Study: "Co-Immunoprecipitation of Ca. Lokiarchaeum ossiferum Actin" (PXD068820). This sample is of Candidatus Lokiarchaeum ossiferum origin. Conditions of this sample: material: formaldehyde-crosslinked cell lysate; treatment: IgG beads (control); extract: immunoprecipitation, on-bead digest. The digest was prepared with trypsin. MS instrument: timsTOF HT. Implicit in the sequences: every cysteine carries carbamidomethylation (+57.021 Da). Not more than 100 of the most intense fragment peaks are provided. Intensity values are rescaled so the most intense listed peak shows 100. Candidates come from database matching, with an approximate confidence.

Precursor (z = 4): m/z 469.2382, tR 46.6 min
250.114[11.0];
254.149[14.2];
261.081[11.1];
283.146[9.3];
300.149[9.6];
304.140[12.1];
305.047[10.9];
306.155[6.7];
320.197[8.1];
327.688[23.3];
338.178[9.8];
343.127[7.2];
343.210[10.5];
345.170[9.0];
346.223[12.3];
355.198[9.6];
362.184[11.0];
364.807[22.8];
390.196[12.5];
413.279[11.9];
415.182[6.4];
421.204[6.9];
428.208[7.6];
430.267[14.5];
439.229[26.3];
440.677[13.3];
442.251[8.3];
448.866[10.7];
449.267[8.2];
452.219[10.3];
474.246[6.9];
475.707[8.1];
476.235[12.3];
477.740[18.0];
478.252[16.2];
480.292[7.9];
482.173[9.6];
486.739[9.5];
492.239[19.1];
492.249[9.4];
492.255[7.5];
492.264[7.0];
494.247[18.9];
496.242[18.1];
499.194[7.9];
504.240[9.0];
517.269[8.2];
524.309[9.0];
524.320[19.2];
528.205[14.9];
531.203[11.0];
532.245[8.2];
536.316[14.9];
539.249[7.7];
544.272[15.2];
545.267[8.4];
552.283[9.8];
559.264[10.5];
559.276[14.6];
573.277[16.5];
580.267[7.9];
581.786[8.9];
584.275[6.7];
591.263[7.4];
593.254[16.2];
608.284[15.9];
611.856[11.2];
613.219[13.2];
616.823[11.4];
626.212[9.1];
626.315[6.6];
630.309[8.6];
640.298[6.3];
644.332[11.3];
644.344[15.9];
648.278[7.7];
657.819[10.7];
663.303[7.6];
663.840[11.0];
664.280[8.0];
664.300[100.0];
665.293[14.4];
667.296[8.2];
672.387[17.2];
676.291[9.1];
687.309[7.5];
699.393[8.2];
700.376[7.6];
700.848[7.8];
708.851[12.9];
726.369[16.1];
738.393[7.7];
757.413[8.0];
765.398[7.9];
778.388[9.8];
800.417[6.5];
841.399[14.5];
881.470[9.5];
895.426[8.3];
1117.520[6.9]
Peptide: ISSGIEGLYLDFHAHSK
Posterior probability: 90%
Formula: C85H128N22O26; Calculated mass: 1872.9370 Da; Mass error: -7.1 ppm; Share of listed intensity explained: 10%; Cleavages seen: 7 of 16; Neutral mass: 1872.924 Da
Peak identities: y8++ = 477.740 | y6 = 726.369 | y9++ = 559.276 | y7 = 841.399 | y12++ = 708.851 | b7 = 644.332 | b8 = 757.413 | y13++ = 765.398 | y7++ = 421.204 | b7-H2O = 626.315